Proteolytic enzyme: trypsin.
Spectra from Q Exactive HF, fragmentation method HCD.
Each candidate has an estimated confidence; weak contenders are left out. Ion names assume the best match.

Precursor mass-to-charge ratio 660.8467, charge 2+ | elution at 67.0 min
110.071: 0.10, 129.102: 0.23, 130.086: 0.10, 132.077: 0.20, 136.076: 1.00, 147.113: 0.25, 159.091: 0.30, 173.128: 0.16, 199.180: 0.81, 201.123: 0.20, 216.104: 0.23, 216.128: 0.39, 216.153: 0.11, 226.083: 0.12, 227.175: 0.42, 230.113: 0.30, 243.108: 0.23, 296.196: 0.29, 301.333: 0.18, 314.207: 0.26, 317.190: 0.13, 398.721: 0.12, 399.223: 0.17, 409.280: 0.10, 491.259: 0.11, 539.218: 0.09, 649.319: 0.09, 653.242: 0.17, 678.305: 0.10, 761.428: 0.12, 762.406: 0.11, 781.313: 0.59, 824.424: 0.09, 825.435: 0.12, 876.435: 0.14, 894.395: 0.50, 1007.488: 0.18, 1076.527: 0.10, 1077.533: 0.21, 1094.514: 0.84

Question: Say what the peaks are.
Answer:
y1+ +K 147.113
y6+ 678.305
y7+ +C 781.313
y8+ +I 894.395
y9+ +L 1007.488
y10+ +S 1094.514
b2+ +IL 227.175
b3+ +S 314.207
y1-H2O+ 129.102
y1-NH3+ 130.086
b3-H2O+ 296.196
b4-H2O+ 409.280
a2+ 199.180
int LS-CO 173.128
int LS 201.123

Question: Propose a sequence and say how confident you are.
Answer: ILSLICNNSSEK
Chance of being right: 99%

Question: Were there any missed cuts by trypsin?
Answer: No, none.

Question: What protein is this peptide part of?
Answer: Phospholipase A-2-activating protein (Plaa, P27612), residues 579 to 590.

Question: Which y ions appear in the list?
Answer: y1, y6, y7, y8, y9 and y10.

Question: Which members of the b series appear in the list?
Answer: b2 and b3.